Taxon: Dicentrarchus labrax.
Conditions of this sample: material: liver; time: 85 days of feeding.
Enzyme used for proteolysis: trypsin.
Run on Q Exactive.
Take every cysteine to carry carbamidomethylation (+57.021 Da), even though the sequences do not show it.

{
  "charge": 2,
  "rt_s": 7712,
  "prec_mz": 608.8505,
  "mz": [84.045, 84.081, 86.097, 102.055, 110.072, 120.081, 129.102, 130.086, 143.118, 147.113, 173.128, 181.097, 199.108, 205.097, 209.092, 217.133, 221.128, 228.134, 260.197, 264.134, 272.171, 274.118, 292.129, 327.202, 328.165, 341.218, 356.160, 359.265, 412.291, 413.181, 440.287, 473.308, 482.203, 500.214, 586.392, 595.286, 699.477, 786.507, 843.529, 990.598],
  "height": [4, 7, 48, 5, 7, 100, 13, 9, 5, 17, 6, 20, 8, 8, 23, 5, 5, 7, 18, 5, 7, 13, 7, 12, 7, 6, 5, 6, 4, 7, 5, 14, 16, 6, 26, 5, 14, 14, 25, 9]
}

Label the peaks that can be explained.
84.045 imm. E-H2O, 84.081 imm. K-NH3, 86.097 imm. L/I, 102.055 a1, 120.081 imm. F, 129.102 y1-H2O, 130.086 y1-NH3, 147.113 y1, 199.108 a2, 205.097 int. FG, 209.092 b2-H2O, 228.134 int. LN, 260.197 y2, 274.118 int. FGS-H2O, 292.129 int. FGS, 327.202 int. LNV, 341.218 int. ILN, 356.160 b3-H2O, 359.265 y3, 413.181 b4-H2O, 440.287 int. ILNV, 473.308 y4, 500.214 b5-H2O, 586.392 y5, 699.477 y6, 786.507 y7, 843.529 y8, 990.598 y9

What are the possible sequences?
* EPFGSILNVLK | 99%

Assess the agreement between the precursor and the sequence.
Computed m/z 608.8504, giving +0.1 ppm error.

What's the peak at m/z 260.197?
m/z 260.197 = y2; the last 2 residues (LK), charge 1+.

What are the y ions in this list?
y1, y2, y3, y4, y5, y6, y7, y8 and y9.